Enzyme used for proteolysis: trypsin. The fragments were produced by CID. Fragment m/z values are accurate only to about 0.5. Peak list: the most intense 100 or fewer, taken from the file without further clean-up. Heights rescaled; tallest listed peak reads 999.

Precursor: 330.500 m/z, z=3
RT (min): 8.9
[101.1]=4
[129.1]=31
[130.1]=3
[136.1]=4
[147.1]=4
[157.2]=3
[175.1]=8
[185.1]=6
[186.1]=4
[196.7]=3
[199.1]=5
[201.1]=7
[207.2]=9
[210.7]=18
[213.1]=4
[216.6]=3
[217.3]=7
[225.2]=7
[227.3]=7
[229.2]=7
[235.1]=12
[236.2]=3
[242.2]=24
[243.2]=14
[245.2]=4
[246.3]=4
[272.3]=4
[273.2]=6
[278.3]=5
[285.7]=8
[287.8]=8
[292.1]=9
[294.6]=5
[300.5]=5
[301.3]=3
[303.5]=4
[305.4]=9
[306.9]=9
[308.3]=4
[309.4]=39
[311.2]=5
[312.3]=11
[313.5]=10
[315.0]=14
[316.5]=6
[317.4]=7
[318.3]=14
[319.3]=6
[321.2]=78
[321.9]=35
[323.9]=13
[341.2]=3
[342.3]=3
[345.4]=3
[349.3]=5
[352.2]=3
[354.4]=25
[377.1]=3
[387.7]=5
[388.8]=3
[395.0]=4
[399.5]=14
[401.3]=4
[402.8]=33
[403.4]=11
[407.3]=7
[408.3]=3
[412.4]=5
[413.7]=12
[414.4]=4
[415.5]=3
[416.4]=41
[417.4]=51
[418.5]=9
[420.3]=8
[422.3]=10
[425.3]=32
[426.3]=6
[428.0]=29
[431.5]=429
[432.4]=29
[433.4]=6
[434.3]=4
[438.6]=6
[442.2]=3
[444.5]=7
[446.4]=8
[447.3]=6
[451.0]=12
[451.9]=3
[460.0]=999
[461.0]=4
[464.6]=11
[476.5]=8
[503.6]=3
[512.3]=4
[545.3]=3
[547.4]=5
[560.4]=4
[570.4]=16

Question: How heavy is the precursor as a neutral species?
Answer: In daltons, 988.478, from (m/z − 1.00728) × 3.

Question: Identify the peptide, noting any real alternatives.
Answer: AGGPHYLM(ox)K (0.99)

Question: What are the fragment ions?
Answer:
y8^2: 460.0
y7^2: 431.5
y6^2: 402.8
y5^2: 354.4